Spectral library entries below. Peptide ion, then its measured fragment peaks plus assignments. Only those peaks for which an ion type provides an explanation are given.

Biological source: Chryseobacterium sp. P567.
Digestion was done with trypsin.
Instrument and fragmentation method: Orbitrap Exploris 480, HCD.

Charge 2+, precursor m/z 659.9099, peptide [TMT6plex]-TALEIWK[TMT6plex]
230.170;10000 tag ion
303.223;1004 a1
331.218;2447 b1
374.260;700 a2
376.275;4657 y1
402.255;2865 b2
487.344;624 a3
515.339;2258 b3
562.354;4614 y2
616.387;832 a4
644.381;6844 b4
650.906;1409 parent-H2O++
675.438;2935 y3
729.469;749 a5
757.465;4516 b5
804.480;2255 y4
915.549;402 a6
917.564;1540 y5
943.539;1302 b6
988.605;2044 y6
Confidence: 99%

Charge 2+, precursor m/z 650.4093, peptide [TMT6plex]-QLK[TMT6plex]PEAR
112.087;368 imm. R-NH3
157.108;330 y1-H2O
175.119;2815 y1
229.129;312 y2-NH3
230.170;4297 tag ion
246.156;6908 y2
330.235;706 a1
358.229;1895 b1
471.313;1203 b2
471.799;403 y6++
472.252;1538 y4
527.836;908 b5++
563.356;840 b6++
641.406;621 parent-H2O++
641.898;10000 parent-NH3++
800.575;727 a3
828.569;2633 b3
942.591;1941 y6
1026.670;930 a5
1054.664;4347 b5
Confidence: 90%